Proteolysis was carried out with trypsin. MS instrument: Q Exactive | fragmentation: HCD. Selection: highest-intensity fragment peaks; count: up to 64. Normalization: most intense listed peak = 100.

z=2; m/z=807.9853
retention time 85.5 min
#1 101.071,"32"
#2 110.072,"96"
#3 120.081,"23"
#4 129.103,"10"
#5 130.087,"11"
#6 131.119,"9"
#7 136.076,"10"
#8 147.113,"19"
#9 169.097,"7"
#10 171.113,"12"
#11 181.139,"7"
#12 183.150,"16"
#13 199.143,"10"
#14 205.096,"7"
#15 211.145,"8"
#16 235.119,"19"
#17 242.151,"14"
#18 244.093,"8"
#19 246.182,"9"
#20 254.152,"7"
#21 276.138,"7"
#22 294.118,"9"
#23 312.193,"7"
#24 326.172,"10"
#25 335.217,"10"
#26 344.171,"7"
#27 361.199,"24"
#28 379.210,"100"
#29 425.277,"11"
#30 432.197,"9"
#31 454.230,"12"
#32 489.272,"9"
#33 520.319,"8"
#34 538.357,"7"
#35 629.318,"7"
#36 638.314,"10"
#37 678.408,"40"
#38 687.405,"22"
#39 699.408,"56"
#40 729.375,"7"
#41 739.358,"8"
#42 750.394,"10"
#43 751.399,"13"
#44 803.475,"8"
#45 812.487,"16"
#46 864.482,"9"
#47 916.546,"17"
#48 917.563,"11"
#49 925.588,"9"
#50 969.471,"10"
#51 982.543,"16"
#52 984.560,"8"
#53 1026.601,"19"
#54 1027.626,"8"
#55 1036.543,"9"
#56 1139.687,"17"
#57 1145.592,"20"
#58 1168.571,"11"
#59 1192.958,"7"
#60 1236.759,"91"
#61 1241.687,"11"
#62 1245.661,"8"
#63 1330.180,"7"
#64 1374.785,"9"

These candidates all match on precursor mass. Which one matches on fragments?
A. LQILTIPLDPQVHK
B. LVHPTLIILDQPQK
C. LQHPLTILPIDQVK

Select C (LQHPLTILPIDQVK). Matched b and y fragment ions: 3 for A, 1 for B and 14 for C.

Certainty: very high
Labelled peaks: y1 = 147.113 | y2 = 246.182 | y4 = 489.272 | y6 = 699.408 | y7 = 812.487 | y8 = 925.588 | y9 = 1026.601 | y10 = 1139.687 | y11 = 1236.759 | y12^2 = 687.405 | b2 = 242.151 | b3 = 379.210 | b7 = 803.475 | b8 = 916.546 | y1-H2O = 129.103 | y1-NH3 = 130.087 | y12-H2O^2 = 678.408 | b3-H2O = 361.199 | internal PL-CO = 183.150 | internal PL = 211.145 | internal HP = 235.119 | internal DQ = 244.093 | internal PLT = 312.193 | internal PID = 326.172 | internal PLTI = 425.277 | internal PIDQ = 454.230 | internal PLTIL = 538.357 | imm(Q) = 101.071 | imm(H) = 110.072